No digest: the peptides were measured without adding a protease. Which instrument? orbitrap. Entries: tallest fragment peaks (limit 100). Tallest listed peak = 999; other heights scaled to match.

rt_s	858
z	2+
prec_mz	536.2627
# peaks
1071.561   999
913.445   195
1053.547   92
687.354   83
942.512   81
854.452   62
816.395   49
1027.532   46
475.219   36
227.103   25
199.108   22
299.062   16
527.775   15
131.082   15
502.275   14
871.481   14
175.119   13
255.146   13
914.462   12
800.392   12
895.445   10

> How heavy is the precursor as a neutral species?
Result 1070.511 Da; calc: (m/z − 1.00728) × 2.

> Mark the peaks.
y8 at 913.445 | y6 at 687.354 | y7 at 816.395 | a2 at 131.082 | y4 at 502.275 | y1 at 175.119 | y8-H2O at 895.445

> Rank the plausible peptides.
* SAPEGQAQQR (near certain)

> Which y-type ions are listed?
y1, y4, y6, y7 and y8.

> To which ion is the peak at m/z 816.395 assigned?
At m/z 816.395 the ion is y7, which denotes the last 7 residues (EGQAQQR), charge 1+.